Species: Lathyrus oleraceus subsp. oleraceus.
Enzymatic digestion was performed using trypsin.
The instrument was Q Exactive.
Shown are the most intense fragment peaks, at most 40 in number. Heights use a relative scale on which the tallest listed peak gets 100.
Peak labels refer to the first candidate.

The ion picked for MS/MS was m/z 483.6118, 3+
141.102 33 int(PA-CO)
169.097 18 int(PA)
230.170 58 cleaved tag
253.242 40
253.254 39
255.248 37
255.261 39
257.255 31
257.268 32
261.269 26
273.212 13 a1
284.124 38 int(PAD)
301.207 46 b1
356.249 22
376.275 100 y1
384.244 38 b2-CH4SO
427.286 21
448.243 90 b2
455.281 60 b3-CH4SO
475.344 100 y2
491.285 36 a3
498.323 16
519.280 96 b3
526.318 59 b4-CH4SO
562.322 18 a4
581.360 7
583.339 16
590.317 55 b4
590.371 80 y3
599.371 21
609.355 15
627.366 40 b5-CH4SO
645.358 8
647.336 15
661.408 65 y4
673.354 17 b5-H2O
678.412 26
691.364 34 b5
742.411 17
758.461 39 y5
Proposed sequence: (tmt)-AM(ox)AATPADVK(tmt), probability 0.99
Modified residues: a TMT 6/10/11-plex tag on the N-terminus, oxidation on M2 and a TMT 6/10/11-plex tag on K10; Formula: C57[13C]8H111N13[15N]2O19S; Precursor mass error: +1.7 ppm; Share of listed intensity explained: 73%; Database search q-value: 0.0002; Measured neutral mass: 1447.814 Da